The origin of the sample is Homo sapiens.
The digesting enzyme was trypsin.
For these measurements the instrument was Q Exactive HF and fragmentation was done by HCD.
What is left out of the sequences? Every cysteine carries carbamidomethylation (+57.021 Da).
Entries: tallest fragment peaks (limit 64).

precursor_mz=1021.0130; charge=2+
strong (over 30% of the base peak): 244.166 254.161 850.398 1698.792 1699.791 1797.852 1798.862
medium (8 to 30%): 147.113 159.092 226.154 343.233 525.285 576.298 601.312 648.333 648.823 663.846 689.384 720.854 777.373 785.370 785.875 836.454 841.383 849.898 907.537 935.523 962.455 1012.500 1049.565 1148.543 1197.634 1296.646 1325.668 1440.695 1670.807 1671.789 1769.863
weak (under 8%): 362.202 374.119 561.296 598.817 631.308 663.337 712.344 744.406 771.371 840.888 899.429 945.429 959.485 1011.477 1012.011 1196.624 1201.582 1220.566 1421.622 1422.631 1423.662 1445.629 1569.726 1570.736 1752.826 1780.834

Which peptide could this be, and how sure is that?
RPHNAIFVNFEDEEVPK (confidence 0.99)

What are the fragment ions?
147.11	y1
244.17	y2
343.23	y3
601.31	y5
254.16	b2
576.30	b5
689.38	b6
836.45	b7
935.52	b8
1049.57	b9
525.29	b9(2+)
1196.62	b10
598.82	b10(2+)
1325.67	b11
663.34	b11(2+)
1440.70	b12
720.85	b12(2+)
1569.73	b13
785.37	b13(2+)
1698.79	b14
849.90	b14(2+)
1797.85	b15
899.43	b15(2+)
226.15	y2-18
1769.86	y15-18
1423.66	b12-17
712.34	b12-17(2+)
840.89	b14-18(2+)
841.38	b14-17(2+)
1780.83	b15-17
1012.01	p-18(2+)
1012.50	p-17(2+)
374.12	EDE internal
785.88	b13(2+) M+1
850.40	b14(2+) M+1
1197.63	b10 M+1
1570.74	b13 M+1
1699.79	b14 M+1
1798.86	b15 M+1

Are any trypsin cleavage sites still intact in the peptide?
Zero.

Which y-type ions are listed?
y1, y2, y3 and y5.

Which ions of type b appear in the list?
b2, b5, b6, b7, b8, b9, b10, b11, b12, b13, b14 and b15.